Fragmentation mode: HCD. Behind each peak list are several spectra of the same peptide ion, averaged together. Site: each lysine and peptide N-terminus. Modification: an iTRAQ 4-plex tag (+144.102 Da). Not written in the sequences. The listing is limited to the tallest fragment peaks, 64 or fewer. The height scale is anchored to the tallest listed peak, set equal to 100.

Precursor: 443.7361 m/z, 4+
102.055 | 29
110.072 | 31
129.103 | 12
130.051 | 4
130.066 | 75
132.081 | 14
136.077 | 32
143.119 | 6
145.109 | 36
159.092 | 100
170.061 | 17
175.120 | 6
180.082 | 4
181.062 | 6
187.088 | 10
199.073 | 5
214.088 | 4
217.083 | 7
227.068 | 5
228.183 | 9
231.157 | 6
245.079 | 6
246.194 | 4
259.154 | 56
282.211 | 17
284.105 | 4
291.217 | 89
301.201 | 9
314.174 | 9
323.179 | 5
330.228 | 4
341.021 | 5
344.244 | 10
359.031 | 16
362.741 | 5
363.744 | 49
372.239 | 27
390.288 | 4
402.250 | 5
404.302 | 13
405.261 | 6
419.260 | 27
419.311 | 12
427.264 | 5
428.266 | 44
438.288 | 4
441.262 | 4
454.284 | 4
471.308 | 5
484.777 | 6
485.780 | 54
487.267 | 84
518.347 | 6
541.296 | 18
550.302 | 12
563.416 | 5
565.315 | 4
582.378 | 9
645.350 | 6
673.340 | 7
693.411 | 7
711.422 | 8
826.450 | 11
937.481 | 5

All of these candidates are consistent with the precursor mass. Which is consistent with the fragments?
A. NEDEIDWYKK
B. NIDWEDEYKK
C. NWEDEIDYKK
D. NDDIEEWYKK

NIDWEDEYKK, labeled B. Count the b and y ions that match: 5 for A, 11 for B, 5 for C and 5 for D.

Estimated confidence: high, 99%
Fragment matches: 102.06 immonium E | 136.08 immonium Y | 145.11 cleaved tag | 159.09 immonium W | 217.08 int ED-CO | 227.07 int ED-H2O | 231.16 a1 | 245.08 int ED | 259.15 b1 | 282.21 y2^2 | 291.22 y1 | 344.24 a2 | 363.74 y3^2 | 372.24 b2 | 419.26 y4-H2O^2 | 428.27 y4^2 | 485.78 y5^2 | 487.27 b3 | 541.30 y6-H2O^2 | 550.30 y6^2 | 563.42 y2 | 565.32 int EYK | 645.35 a4 | 673.34 b4